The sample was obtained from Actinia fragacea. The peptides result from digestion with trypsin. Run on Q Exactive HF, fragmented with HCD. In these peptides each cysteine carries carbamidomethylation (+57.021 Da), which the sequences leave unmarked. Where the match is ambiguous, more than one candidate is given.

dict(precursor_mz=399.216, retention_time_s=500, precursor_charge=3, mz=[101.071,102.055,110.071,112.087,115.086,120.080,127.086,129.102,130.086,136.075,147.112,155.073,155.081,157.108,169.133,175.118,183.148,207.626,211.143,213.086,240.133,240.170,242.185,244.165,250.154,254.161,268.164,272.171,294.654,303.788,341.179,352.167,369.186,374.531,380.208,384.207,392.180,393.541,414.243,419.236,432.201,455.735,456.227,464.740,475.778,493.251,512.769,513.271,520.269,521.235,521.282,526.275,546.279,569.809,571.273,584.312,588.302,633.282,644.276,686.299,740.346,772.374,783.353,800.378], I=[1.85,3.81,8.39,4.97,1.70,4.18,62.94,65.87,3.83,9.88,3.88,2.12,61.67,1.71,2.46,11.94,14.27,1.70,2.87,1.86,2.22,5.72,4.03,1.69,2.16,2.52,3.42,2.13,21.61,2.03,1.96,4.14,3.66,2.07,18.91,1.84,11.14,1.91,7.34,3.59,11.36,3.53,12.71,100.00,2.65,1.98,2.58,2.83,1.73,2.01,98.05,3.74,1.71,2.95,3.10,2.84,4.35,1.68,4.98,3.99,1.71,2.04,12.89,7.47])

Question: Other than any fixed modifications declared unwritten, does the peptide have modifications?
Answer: The answer is no.

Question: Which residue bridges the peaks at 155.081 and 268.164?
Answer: Gap 113.083: leucine or isoleucine (L/I), residue mass 113.084.

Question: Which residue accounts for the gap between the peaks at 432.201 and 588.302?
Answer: The interval measures 156.101 and matches arginine (R), residue mass 156.101.

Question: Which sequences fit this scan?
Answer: GPIKPDRPCR (prob. 99%)

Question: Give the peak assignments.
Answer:
  175.118 y1
  432.201 y3
  588.302 y4
  294.654 y4 2+
  352.167 y5 2+
  800.378 y6
  464.740 y7 2+
  521.282 y8 2+
  569.809 y9 2+
  380.208 y9 3+
  155.081 b2
  268.164 b3
  157.108 y1-H2O
  571.273 y4-NH3
  686.299 y5-NH3
  783.353 y6-NH3
  392.180 y6-NH3 2+
  455.735 y7-H2O 2+
  456.227 y7-NH3 2+
  512.769 y8-NH3 2+
  250.154 b3-H2O
  127.086 a2
  240.170 a3
  393.541 prec-NH3 3+
  183.148 int PI-CO
  211.143 int PI
  213.086 int PD
  242.185 int IK
  254.161 int RP
  341.179 int KPD
  369.186 int PDR
  112.087 imm R-NH3
  513.271 y8-NH3 2+ iso1